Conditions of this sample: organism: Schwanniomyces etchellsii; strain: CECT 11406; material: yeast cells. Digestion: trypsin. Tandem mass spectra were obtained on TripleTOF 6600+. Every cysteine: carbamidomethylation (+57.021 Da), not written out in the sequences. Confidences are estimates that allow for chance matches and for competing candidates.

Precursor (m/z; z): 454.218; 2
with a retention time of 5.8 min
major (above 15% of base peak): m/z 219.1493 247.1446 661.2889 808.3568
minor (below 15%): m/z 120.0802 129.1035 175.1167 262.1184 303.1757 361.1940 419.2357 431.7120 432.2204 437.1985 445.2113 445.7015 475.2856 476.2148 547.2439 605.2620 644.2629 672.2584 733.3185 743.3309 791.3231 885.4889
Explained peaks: F immonium = 120.0802, y1 = 175.1167, a2 = 219.1493, b2 = 247.1446, int. FN = 262.1184, y2 = 303.1757, b3 = 361.1940, y3 = 432.2204, p-H2O²⁺ = 445.2113, p-NH3²⁺ = 445.7015, b4 = 476.2148, y4 = 547.2439, b5 = 605.2620, y5-NH3 = 644.2629, y5 = 661.2889, b6 = 733.3185, y6-NH3 = 791.3231, y6 = 808.3568
Interpretation: VFNDEQR, 99%
Elemental formula: C38H58N12O14 | Calculated mass: 906.4195 Da | Backbone bonds with an ion: 6 of 6 | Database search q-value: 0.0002 | Residues whose order the peaks leave open: none